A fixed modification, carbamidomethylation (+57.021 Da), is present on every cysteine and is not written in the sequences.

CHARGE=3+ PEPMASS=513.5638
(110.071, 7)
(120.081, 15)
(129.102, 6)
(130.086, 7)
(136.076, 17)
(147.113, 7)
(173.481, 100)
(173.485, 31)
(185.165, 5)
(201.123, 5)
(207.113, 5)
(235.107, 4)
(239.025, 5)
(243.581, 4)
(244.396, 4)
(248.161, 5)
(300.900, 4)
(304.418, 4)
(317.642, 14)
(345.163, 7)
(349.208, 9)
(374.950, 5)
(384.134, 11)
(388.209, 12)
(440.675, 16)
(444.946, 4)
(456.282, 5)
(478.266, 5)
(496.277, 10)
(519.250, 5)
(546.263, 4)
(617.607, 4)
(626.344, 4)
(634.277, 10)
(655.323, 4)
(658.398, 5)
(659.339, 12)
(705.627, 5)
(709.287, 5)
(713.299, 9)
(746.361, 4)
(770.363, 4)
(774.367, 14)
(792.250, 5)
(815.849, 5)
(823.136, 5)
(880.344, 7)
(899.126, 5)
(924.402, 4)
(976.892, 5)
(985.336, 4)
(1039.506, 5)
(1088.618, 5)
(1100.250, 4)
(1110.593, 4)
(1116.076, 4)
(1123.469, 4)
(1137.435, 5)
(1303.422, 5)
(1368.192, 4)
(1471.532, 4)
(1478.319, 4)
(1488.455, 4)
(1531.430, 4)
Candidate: LHHMDMDYFTTK (0.99)
Calculated mass: 1537.6694 Da
Precursor mass error: +0.1 ppm
Matched intensity: 38%
From protein: Eukaryotic translation initiation factor 3 subunit I (CHLRE_03g194400v5, A8IWL4)
Taxon: Chlamydomonas reinhardtii
Neutral mass: 1537.670 Da
Residues whose order the peaks leave open: none
Marked peaks: 110.071 -> immonium H | 120.081 -> immonium F | 129.102 -> y1-18 | 130.086 -> y1-17 | 136.076 -> immonium Y | 147.113 -> y1 | 248.161 -> y2 | 317.642 -> b5^2 | 349.208 -> y3 | 384.134 -> int(HMD) | 388.209 -> b3 | 440.675 -> b7^2 | 478.266 -> y4-18 | 496.277 -> y4 | 519.250 -> b4 | 634.277 -> b5 | 659.339 -> y5 | 713.299 -> y11^2 | 774.367 -> y6 | 880.344 -> b7

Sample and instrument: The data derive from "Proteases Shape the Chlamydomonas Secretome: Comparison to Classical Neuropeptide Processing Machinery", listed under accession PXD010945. Sample source (organism): Chlamydomonas reinhardtii. Sample conditions: material: soluble secretome of mating gametes; extract: SDS-PAGE gel slice, tryptic digest. The proteins were cleaved with trypsin. The fragmentation method was HCD, and the measurements were made on Orbitrap Fusion.